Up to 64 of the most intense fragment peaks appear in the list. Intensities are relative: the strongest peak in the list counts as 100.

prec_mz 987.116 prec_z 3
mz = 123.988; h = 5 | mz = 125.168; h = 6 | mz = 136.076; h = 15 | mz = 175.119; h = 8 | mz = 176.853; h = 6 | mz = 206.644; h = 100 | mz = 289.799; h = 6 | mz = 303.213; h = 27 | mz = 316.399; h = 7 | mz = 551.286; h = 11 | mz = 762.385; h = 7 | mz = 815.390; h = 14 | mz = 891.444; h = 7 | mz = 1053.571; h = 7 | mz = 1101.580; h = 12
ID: MSAVEVTVPDTYDDDGYPIEGGVMDKR (low)
Precursor neutral mass: 2958.326 Da
Explained peaks: imm(Y) = 136.076, y1+ = 175.119, y2+ = 303.213, y10++ = 551.286, y7+ = 762.385, y8+ = 891.444, y10+ = 1101.580

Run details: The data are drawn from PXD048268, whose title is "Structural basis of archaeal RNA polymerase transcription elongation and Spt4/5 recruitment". Sample source (organism): Pyrococcus furiosus. Recorded for this sample: material: His-tag affinity eluate from cell lysate; genotype: His-tagged rpoD (RNA polymerase subunit D); treatment: pulldown bait: His-tagged RNA polymerase; time: 12 hours growth; medium: half-strength SME with yeast extract, peptone, pyruvate; setting: 95 °C, anaerobic. Cleaved with trypsin. The instrument used was Q Exactive HF.